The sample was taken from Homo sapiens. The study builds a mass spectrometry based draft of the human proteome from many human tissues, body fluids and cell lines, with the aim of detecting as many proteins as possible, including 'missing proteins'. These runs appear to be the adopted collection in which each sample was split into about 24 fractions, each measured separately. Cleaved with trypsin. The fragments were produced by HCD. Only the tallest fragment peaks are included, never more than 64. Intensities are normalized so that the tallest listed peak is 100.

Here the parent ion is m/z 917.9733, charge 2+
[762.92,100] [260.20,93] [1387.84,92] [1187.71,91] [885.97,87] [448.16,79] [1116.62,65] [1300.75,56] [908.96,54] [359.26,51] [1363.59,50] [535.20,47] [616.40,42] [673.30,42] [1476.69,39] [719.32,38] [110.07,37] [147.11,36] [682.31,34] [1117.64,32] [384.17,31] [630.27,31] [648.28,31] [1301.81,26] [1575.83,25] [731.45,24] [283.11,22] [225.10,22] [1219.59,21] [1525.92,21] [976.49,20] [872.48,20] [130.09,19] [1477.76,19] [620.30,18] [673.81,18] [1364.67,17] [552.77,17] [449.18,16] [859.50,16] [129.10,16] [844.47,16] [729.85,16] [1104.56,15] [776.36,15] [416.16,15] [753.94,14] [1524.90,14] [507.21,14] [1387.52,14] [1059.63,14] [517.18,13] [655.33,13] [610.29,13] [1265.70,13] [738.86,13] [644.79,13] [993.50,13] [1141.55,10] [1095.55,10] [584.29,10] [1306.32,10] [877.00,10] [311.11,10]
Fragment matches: 110.07 imm H, 129.10 y1-H2O, 130.09 y1-NH3, 147.11 y1, 225.10 int(HS), 260.20 y2, 283.11 a2, 311.11 b2, 359.26 y3, 384.17 b3-CH4SO, 448.16 b3, 517.18 b4-H2O, 535.20 b4, 552.77 b10^2+, 616.40 y6, 630.27 b5-H2O, 644.79 b12-H2O^2+, 648.28 b5, 673.30 b13-H2O^2+, 682.31 b13^2+, 719.32 b6, 729.85 b14-H2O^2+, 738.86 b14^2+, 762.92 y15^2+, 859.50 y8, 885.97 precursor-CH4SO^2+, 908.96 precursor-H2O^2+, 1116.62 y11, 1300.75 y13, 1363.59 b13, 1476.69 b14
Proposed sequence: M[Oxidation]YHSLAGSLQDSGIVLK
Estimated confidence: 0.99
Monoisotopic mass: 1833.9295 Da
Bond coverage: 12 of 16
Taxon: Homo sapiens
Observed mass: 1833.932 Da
Order not fixed by the main ion series: M1-Y2, G7-L9, S12-G13